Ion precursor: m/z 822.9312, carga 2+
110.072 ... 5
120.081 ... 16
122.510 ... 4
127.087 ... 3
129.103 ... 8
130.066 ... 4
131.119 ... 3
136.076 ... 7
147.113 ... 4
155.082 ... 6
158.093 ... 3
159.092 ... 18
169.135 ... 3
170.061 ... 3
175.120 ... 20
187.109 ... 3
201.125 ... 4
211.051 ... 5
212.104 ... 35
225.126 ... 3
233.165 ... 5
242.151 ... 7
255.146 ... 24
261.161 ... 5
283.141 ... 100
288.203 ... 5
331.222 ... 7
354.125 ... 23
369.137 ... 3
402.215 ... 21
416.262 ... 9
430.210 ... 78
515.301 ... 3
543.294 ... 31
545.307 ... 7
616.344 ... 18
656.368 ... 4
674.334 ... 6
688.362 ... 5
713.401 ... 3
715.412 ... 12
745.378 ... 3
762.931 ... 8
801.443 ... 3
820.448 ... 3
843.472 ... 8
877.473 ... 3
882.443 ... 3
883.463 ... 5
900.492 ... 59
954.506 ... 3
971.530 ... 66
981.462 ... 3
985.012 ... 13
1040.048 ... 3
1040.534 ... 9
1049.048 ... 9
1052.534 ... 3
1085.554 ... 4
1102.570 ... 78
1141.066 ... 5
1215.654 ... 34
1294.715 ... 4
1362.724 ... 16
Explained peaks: y1 (175.12) | y2 (288.20) | y3 (416.26) | y4 (545.31) | y5 (616.34) | y6 (715.41) | y7 (843.47) | y8 (900.49) | y9 (971.53) | y10 (1102.57) | y11 (1215.65) | y12 (1362.72) | b2 (155.08) | b3 (212.10) | b4 (283.14) | b5 (430.21) | b6 (543.29) | b7 (674.33) | b8 (745.38) | y1-NH3 (158.09) | y8-NH3 (883.46) | y9-NH3 (954.51) | a2 (127.09) | a4 (255.15) | a5 (402.22) | a6 (515.30) | int FL-CO (233.17) | int QL (242.15) | int FL (261.16) | imm. F (120.08)
Proposed peptide: [Delta:H(2)C(2)]-AGGAFLMAGQVAEQLR
Certainty: good, 90%
Intensity explained: 78%
Species: Homo sapiens
Precursor neutral mass: 1643.848 Da
Residues whose order the peaks leave open: A1-G2

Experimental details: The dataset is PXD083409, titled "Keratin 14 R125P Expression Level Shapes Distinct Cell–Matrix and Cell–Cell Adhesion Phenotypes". Sample source (organism): Homo sapiens. Sample conditions: material: integrin adhesion complexes from keratinocytes; time: 72 h culture; extract: DTBP-crosslinked integrin adhesion complex isolation, in-gel trypsin digestion. Protease: trypsin. The data come from Q Exactive HF.